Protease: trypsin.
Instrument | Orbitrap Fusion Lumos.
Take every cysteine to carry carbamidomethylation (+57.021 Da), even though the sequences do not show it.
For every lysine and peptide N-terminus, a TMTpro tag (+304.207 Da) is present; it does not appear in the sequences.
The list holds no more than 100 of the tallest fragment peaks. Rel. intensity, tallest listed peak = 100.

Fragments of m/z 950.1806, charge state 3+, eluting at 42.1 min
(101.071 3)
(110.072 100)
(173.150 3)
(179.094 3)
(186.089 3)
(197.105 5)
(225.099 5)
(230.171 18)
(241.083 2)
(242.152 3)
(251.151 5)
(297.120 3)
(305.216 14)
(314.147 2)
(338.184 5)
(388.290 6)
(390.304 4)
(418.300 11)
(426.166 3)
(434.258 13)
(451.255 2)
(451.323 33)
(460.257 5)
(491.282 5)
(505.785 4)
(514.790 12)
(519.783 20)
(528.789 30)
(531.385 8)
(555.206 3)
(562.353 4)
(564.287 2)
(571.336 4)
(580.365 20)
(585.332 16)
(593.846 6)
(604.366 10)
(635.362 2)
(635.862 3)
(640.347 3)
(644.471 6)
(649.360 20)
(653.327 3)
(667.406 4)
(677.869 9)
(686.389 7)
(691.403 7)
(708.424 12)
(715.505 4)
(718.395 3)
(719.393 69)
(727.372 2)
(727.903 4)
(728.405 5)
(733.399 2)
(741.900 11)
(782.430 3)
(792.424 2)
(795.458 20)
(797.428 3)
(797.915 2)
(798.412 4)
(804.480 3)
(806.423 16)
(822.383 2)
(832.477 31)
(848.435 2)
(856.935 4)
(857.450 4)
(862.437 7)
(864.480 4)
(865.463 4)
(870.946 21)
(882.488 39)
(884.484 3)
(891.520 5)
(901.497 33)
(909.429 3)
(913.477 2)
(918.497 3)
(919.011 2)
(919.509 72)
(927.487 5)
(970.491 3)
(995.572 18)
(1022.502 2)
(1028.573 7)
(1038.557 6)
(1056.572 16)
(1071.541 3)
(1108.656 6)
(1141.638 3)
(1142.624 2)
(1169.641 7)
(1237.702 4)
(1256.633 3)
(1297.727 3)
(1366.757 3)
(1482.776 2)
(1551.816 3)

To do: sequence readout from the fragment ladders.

The 3+ precursor ion, m/z 950.1806, has neutral mass 2847.520 Da.

Reading from the C-terminal end, the y series starts at water plus a proton (19.018):
y1 451.323: +432.305 = K(+304.21)
y2 580.365: +129.042 = E
y3 708.424: +128.059 = Q
y4 795.458: +87.034 = S
y5 882.488: +87.030 = S
y6 995.572: +113.084 = L/I
y7 1108.656: +113.084 = L/I
y8 1237.702: +129.046 = E
y9 1366.757: +129.055 = E
Step from the last y ion to MH+: 1481.77 = a gap, left open

b ladder, read from the N-terminal end, beginning with a proton (1.007):
b1 434.258: +433.251 = E with the terminal +304.21
b2 491.282: +57.024 = G
b3 604.366: +113.084 = L/I
b4 719.393: +115.027 = D
b5 832.477: +113.084 = L/I
b6 919.509: +87.032 = S
b7 1056.572: +137.063 = H

From b 1056.572, y 1366.757 and the neutral mass: 426.21 = a gap, left open

These singly charged ions give only part of the sequence: EGLDLSH<gap 426.21>EELLSSQEK. Leu and Ile weigh the same, so both are written L.

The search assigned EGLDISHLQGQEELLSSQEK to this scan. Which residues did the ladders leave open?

- LQGQ: calculated 426.223, observed 426.21
Calculated mass 2847.511 Da; observed 2847.520 Da.

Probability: 99%
Peaks accounted for:
ion	m/z
y1	451.323
y2	580.365
y3	708.424
y4	795.458
y5	882.488
y6	995.572
y7	1108.656
y8	1237.702
y9	1366.757
y11	1551.816
b1	434.258
b2	491.282
b3	604.366
b4	719.393
b5	832.477
b6	919.509
b7	1056.572
b7++	528.789
b8++	585.332
b9++	649.360
b10++	677.869
b11++	741.900
b12++	806.423
b13++	870.946
b14++	927.487
y2-H2O	562.353
y3-NH3	691.403
y5-H2O	864.480
y5-NH3	865.463
b6-H2O	901.497
b7-H2O	1038.557
b7-H2O++	519.783
b12-NH3++	797.915
b13-NH3++	862.437
a5	804.480
a6	891.520
a7	1028.573
internal-QG	186.089
internal-SH-CO	197.105
internal-SH	225.099
internal-LQ	242.152
internal-HL	251.151
internal-QGQ	314.147
internal-ISH	338.184
imm Q	101.071
imm H	110.072
intact tag	305.216
b12-NH3++ 13C	798.412